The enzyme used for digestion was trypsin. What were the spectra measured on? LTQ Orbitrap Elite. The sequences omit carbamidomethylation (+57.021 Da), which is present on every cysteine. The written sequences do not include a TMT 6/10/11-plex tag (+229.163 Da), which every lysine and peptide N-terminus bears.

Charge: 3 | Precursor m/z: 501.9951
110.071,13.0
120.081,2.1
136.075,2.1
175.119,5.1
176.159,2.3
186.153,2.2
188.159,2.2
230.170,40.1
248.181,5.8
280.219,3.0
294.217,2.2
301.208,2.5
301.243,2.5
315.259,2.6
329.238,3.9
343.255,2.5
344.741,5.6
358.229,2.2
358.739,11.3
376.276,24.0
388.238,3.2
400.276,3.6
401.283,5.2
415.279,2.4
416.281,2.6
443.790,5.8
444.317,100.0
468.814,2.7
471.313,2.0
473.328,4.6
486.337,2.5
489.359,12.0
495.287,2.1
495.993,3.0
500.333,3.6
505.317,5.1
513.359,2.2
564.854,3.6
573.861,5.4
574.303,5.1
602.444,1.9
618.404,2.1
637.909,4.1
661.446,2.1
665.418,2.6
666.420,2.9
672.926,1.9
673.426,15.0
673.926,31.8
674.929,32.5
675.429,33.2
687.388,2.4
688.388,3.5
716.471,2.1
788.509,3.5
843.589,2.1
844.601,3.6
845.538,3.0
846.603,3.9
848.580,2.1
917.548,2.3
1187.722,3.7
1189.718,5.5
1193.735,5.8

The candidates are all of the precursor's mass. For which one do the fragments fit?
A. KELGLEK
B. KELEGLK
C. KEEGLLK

A, namely KELGLEK.

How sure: 0.99
Marked peaks:
| m/z | ion |
|---|---|
| 376.276 | y1 |
| 505.317 | y2 |
| 618.404 | y3 |
| 675.429 | y4 |
| 788.509 | y5 |
| 917.548 | y6 |
| 294.217 | b1(2+) |
| 716.471 | b2 |
| 358.739 | b2(2+) |
| 415.279 | b3(2+) |
| 443.790 | b4(2+) |
| 500.333 | b5(2+) |
| 564.854 | b6(2+) |
| 495.993 | prec-H2O(3+) |
| 230.170 | cleaved tag |